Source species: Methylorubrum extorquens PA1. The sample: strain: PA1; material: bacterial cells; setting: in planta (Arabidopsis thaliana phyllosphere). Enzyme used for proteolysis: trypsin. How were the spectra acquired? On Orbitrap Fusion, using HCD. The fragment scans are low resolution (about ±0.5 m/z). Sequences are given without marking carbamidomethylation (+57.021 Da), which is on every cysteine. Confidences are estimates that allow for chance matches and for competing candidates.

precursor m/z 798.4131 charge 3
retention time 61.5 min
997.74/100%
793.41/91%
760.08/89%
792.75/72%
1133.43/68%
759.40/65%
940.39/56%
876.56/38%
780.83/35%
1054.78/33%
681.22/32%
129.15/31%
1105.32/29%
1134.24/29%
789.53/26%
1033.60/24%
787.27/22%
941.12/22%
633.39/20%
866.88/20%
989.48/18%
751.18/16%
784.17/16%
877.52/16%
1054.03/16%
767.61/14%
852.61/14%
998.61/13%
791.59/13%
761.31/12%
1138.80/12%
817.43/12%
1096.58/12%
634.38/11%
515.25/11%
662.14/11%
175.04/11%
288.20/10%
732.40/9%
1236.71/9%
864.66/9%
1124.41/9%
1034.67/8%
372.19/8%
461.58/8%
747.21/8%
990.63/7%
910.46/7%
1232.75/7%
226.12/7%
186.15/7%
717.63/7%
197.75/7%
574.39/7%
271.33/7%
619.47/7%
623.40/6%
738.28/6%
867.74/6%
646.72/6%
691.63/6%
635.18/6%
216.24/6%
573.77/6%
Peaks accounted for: 175.04 y1 | 288.20 y2 | 633.39 y5 | 791.59 y7 | 1033.60 y9 | 759.40 y13^2 | 866.88 y15^2 | 940.39 y16^2 | 997.74 y17^2 | 1133.43 y20^2 | 186.15 b2 | 515.25 b5 | 876.56 b8 | 573.77 b10^2 | 623.40 b11^2 | 681.22 b12^2 | 738.28 b13^2 | 852.61 b15^2 | 271.33 y2-17 | 792.75 prec-18^3 | 634.38 y5 M+1 | 877.52 b8 M+1 | 1034.67 y9 M+1
Plausible peptides: {"KGTLDFVDNRVDNQTGTMLLR": "confident, 99%"}
Formula: C101H169N31O34S
Calculated mass: 2392.2169 Da
Precursor error: +0.2 ppm
Cleavages seen: 15 of 20
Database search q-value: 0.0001
Observed mass: 2392.217 Da